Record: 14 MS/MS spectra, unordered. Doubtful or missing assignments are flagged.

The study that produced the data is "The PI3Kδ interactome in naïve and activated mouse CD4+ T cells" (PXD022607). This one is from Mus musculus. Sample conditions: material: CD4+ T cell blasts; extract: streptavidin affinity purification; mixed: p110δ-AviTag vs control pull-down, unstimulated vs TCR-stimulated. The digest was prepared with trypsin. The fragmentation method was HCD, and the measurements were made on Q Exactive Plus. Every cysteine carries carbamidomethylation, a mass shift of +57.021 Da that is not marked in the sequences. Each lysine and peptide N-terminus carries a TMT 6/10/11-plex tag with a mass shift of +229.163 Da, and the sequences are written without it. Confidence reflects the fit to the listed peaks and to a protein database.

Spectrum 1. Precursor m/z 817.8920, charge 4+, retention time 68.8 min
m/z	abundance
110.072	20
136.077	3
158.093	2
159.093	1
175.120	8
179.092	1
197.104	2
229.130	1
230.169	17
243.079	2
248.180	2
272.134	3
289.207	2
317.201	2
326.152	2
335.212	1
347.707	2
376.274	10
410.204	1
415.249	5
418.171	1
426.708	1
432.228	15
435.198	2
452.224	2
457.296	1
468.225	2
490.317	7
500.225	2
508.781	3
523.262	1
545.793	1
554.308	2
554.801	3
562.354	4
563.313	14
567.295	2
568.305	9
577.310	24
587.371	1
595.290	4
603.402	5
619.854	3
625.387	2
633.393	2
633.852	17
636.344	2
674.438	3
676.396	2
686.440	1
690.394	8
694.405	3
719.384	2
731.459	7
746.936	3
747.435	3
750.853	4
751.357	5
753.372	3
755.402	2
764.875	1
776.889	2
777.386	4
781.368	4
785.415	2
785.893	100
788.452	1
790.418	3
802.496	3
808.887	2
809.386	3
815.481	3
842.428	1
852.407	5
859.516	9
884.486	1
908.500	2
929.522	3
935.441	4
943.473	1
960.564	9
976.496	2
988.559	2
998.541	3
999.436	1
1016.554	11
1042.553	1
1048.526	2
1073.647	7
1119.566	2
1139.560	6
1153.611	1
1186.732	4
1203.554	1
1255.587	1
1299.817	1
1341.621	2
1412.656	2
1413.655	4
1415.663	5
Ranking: unassigned

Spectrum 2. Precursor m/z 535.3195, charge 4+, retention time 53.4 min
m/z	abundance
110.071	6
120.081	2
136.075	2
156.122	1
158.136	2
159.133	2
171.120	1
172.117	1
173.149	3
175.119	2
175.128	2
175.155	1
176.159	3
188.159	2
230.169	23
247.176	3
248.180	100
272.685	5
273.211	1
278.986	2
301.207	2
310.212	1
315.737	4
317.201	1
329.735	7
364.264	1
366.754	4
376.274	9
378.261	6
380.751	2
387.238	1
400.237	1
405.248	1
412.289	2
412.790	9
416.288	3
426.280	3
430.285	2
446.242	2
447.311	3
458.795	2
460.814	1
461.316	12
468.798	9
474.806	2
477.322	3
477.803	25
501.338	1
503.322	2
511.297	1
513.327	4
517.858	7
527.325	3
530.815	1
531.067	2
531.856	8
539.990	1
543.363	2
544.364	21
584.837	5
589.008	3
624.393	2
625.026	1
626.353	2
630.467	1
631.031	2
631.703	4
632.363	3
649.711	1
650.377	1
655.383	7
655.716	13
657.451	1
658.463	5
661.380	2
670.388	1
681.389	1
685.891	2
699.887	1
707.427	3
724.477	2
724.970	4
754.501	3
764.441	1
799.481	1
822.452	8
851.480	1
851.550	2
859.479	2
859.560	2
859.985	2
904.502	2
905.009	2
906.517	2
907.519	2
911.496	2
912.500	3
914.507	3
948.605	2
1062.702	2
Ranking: no confident match

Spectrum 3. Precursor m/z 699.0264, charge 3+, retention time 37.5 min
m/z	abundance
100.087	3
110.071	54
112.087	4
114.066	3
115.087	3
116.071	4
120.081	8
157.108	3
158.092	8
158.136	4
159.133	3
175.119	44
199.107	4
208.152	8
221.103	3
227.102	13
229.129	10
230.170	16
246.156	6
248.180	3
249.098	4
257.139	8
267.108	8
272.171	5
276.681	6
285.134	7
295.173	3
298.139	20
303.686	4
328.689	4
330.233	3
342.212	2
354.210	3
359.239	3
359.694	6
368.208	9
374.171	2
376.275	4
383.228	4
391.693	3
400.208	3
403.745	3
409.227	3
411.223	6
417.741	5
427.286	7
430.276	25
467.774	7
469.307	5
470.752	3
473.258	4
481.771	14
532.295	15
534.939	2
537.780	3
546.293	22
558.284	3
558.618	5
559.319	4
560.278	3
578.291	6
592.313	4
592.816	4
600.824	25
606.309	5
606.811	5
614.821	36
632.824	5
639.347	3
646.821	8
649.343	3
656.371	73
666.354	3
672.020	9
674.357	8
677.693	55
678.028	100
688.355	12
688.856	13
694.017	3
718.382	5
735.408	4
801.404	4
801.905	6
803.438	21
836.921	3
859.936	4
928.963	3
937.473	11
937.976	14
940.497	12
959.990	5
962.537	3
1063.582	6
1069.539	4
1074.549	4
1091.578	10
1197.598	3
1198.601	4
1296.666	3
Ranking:
1. M(+15.99)RHEVQEHFPEALAR (prob. 0.99)
Chemical formula: C88[13C]4H144N27[15N]O26S
Error: -2.8 ppm
Bond coverage: 12 of 14
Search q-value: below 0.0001
Marked peaks:
110.07 → H immonium
112.09 → R-NH3 immonium
120.08 → F immonium
157.11 → y1-H2O+
158.09 → y1-NH3+
175.12 → y1+
229.13 → y2-NH3+
230.17 → cleaved tag
246.16 → y2+
298.14 → int. PEA
328.69 → y6++
342.21 → y3-NH3+
359.24 → y3+
374.17 → int. FPE
391.69 → b4-NH3++
400.21 → b4++
411.22 → int. PEAL
430.28 → y4+
469.31 → b2-CH4SO+
470.75 → y8++
559.32 → y5+
578.29 → b7++
639.35 → y6-NH3+
646.82 → b8++
656.37 → y6+
677.69 → prec-CH4SO+++
678.03 → prec-CH4SO+++ isotope
735.41 → b4-CH4SO+
803.44 → y7+
859.94 → y14++
940.50 → y8+
962.54 → b6-CH4SO+
1069.54 → y9+
1091.58 → b7-CH4SO+
1197.60 → y10+
1198.60 → y10+ isotope
1296.67 → y11+

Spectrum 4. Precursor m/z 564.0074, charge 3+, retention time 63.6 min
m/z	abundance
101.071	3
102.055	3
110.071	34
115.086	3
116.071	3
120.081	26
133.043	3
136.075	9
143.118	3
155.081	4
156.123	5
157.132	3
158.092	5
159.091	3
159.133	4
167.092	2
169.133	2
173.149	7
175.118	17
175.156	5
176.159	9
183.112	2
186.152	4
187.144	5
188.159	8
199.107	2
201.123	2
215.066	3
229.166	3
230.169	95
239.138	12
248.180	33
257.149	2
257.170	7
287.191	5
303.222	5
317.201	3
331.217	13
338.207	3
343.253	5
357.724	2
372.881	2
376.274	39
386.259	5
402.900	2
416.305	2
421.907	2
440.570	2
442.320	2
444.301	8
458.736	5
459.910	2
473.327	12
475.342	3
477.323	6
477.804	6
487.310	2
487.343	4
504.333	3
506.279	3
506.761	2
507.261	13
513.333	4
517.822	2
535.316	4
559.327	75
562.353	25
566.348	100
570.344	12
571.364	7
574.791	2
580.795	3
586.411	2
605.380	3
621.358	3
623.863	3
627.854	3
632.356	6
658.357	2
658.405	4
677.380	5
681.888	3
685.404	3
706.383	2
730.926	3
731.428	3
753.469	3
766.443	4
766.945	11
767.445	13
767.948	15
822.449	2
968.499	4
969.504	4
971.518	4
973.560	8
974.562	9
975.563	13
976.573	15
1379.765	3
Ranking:
1. TLDPKDWK (prob. 0.98)
Chemical formula: C70[13C]12H131N14[15N]3O20
Error: -3.9 ppm
Bond coverage: 7 of 7
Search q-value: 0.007
From protein: DnaJ homolog subfamily C member 2 (Dnajc2, P54103)
Species: Mus musculus
Marked peaks:
159.09 → W immonium
230.17 → cleaved tag
303.22 → a1+
331.22 → b1+
376.27 → y1+
416.31 → a2+
444.30 → b2+
517.82 → y4++
559.33 → b3+
562.35 → y2+
566.35 → y5++
570.34 → int. DPK
623.86 → y6++
677.38 → y3+

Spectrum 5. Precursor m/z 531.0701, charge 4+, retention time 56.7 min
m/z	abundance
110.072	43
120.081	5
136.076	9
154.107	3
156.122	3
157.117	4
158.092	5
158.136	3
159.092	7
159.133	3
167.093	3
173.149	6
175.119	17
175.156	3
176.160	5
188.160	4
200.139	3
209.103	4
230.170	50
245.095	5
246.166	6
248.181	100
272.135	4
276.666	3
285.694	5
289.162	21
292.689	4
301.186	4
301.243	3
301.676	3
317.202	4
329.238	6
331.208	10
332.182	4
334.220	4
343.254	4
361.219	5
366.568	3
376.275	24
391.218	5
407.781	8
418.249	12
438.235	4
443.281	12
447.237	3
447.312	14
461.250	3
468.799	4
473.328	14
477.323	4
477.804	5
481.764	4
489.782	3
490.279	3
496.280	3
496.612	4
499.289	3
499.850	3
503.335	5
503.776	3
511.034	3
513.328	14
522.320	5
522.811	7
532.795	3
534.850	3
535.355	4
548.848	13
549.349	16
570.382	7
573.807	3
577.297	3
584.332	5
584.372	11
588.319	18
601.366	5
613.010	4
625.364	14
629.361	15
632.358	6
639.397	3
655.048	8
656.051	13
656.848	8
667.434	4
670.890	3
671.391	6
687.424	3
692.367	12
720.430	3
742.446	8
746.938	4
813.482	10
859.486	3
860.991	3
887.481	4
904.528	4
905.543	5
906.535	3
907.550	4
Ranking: no peptide assigned

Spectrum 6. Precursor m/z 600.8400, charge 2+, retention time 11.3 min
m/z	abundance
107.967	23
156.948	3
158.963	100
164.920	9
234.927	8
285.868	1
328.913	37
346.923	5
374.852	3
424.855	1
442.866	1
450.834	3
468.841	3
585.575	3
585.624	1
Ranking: unknown

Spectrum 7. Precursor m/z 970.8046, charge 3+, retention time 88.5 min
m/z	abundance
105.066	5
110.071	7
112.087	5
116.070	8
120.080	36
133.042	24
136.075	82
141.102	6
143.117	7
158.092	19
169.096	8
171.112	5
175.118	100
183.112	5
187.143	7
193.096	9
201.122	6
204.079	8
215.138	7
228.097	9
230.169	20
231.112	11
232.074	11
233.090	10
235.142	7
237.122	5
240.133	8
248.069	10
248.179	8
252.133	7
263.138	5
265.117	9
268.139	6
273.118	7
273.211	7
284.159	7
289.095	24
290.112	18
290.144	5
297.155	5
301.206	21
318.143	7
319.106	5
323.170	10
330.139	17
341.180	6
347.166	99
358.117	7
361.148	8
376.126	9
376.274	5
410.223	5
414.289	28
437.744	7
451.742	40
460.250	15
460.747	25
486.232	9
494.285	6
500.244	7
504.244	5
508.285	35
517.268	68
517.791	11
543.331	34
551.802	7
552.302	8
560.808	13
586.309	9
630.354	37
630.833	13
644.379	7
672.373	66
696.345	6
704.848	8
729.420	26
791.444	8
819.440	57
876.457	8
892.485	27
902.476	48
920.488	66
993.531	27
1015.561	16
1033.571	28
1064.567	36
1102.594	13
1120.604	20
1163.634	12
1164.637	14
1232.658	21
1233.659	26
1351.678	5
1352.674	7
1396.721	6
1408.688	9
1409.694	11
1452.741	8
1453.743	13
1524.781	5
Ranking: unidentified

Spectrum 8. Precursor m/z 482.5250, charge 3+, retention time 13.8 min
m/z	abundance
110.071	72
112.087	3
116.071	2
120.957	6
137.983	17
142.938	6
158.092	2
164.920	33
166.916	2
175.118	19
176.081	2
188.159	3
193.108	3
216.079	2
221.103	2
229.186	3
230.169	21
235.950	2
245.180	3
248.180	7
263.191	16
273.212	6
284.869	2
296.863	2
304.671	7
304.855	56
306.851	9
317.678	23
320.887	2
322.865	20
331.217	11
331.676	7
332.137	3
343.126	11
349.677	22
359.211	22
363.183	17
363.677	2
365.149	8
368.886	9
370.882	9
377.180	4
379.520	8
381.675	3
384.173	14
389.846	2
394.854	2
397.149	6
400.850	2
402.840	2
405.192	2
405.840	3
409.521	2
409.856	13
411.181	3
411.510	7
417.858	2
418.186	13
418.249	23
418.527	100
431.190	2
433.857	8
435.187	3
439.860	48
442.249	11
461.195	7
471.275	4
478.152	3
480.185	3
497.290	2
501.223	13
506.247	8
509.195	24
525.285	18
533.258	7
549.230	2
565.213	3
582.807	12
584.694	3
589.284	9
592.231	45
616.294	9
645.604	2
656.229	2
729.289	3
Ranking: unidentified

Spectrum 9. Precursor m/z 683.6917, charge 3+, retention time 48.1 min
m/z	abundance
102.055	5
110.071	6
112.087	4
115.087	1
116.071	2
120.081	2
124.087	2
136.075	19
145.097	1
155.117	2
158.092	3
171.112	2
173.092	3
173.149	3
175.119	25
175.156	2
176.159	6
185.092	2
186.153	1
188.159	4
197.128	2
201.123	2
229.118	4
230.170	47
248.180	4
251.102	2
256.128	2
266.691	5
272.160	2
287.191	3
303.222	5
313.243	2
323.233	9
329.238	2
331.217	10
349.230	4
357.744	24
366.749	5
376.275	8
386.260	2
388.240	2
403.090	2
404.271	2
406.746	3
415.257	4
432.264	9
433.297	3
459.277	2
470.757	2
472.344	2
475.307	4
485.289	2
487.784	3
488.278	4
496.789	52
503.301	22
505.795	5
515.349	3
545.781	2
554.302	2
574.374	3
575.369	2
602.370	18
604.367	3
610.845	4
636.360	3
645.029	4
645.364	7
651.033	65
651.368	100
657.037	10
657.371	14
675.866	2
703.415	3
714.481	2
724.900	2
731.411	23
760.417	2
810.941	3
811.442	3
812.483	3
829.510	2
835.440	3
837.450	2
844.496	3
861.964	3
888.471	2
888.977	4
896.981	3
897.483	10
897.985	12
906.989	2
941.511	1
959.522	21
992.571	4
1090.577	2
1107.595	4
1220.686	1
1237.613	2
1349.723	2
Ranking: none found

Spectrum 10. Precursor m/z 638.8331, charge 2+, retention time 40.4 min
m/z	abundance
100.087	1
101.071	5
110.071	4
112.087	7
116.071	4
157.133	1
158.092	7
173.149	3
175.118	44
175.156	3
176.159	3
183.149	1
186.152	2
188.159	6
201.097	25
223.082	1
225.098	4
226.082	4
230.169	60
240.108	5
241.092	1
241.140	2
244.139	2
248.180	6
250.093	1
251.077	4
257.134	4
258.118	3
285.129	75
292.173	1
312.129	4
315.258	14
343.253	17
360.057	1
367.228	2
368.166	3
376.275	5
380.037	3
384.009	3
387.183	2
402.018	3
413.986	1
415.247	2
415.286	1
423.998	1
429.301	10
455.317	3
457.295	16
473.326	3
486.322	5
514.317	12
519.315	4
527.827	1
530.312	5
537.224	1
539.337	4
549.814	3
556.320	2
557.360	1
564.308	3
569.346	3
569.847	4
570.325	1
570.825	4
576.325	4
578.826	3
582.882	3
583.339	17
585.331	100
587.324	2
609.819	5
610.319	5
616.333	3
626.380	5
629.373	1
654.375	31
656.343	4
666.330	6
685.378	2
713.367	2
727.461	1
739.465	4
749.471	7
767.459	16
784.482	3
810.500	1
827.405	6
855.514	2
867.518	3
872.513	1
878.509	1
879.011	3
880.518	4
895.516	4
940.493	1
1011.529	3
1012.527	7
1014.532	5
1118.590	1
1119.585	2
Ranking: no confident match

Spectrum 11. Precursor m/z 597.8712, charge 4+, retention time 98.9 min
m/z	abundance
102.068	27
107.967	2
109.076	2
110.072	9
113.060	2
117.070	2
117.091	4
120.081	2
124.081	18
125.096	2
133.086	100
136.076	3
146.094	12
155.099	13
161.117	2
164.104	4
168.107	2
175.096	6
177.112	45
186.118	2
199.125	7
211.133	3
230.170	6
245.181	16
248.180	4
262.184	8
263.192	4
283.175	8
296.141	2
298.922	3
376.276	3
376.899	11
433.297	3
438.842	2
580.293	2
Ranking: no confident match

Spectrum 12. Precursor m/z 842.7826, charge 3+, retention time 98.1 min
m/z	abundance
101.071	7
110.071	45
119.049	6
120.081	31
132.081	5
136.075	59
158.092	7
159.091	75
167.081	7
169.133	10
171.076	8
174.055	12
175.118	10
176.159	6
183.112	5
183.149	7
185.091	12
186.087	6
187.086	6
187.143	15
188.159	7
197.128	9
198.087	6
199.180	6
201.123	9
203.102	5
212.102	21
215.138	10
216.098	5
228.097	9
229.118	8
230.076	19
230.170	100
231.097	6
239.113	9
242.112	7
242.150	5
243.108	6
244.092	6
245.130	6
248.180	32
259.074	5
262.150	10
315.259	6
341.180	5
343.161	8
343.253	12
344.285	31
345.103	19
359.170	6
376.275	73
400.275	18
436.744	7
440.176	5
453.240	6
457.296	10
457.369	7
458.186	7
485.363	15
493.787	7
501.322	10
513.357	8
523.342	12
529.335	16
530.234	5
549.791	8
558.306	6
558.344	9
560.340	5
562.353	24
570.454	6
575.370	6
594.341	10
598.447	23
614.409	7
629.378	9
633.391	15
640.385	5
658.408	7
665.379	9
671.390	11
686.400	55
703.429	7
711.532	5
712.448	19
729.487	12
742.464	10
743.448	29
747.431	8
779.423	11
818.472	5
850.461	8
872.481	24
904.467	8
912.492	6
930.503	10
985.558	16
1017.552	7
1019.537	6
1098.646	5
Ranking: not identified

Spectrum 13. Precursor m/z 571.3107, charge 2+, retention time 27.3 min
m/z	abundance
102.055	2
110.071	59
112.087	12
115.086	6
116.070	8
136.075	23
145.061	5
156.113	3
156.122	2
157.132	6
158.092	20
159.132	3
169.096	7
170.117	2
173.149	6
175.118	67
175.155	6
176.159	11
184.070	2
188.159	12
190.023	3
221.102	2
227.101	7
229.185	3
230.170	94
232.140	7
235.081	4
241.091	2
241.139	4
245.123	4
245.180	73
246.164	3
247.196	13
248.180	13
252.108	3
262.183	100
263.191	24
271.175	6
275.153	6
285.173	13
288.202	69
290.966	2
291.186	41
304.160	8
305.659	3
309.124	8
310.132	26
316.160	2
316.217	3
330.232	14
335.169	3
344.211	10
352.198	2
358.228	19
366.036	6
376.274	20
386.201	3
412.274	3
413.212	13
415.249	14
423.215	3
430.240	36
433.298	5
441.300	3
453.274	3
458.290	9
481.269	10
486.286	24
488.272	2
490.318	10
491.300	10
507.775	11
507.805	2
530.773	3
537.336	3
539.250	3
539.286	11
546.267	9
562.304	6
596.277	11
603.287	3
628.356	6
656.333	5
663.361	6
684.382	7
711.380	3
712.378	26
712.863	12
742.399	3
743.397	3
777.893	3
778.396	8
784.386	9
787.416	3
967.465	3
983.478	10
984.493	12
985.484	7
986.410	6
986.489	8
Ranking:
1. QGAPEPASR (prob. 0.45)
2. something unlisted (prob. 0.55)
Marked peaks:
102.06 → E immonium
112.09 → R-NH3 immonium
158.09 → y1-NH3+
175.12 → y1+
230.17 → cleaved tag
245.12 → y2-NH3+
316.16 → y3-NH3+
330.23 → a1+
358.23 → b1+
413.21 → y4-NH3+
415.25 → b2+
430.24 → y4+
458.29 → a3+
486.29 → b3+
562.30 → prec-H2O++
656.33 → y6+
684.38 → a5+
712.38 → b5+
784.39 → y8+

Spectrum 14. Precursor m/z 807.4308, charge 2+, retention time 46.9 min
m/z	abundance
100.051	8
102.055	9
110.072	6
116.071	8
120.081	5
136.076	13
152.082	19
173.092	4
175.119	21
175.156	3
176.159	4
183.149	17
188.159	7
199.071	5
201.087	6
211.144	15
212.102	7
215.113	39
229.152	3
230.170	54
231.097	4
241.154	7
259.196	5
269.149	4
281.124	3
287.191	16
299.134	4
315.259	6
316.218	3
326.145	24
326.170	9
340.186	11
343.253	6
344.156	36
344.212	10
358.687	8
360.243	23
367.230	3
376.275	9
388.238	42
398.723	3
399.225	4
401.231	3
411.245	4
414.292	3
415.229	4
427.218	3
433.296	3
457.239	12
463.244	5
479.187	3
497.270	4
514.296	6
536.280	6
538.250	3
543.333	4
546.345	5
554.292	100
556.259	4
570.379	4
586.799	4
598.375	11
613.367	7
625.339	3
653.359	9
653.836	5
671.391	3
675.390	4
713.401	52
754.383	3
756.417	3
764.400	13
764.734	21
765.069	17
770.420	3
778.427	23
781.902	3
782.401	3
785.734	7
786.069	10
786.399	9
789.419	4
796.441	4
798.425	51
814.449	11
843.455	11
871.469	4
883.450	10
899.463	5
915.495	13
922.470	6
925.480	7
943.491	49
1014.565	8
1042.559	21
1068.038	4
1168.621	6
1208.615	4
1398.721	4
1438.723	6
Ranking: unknown